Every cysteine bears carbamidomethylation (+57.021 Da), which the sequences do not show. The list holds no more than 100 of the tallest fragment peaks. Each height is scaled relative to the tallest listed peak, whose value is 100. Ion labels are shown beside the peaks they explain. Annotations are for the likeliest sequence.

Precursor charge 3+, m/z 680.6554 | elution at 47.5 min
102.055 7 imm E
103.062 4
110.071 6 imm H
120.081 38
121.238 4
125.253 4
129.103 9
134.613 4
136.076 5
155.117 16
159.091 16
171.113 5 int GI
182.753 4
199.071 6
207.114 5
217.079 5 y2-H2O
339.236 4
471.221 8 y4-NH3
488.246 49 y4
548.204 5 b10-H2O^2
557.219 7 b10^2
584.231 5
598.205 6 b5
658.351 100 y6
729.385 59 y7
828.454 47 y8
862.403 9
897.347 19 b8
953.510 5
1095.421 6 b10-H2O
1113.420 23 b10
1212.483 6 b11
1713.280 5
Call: GQDHCGIESEVVAGIPRTD
Est. probability: 0.90
Other contenders: nothing close
Chemical formula: C83H134N26O32S; Precursor mass error: +3.2 ppm; Share of listed intensity explained: 72%; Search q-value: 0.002; Species: Homo sapiens; Precursor neutral mass: 2038.944 Da; Termini: one end was not made by the enzyme; Order not fixed by the main ion series: G1-C5, G6-E8, S9-E10, G14-I15, P16-D19

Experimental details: The sample was prepared from Homo sapiens. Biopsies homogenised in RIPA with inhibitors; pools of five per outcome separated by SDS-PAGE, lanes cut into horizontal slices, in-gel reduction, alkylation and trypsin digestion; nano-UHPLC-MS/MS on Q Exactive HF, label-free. The sample: run type: fraction series; material: kidney cortex biopsy, pooled; fraction: gel slice 18. The sample was digested using trypsin. The mass spectrometer used for acquisition was Q Exactive HF.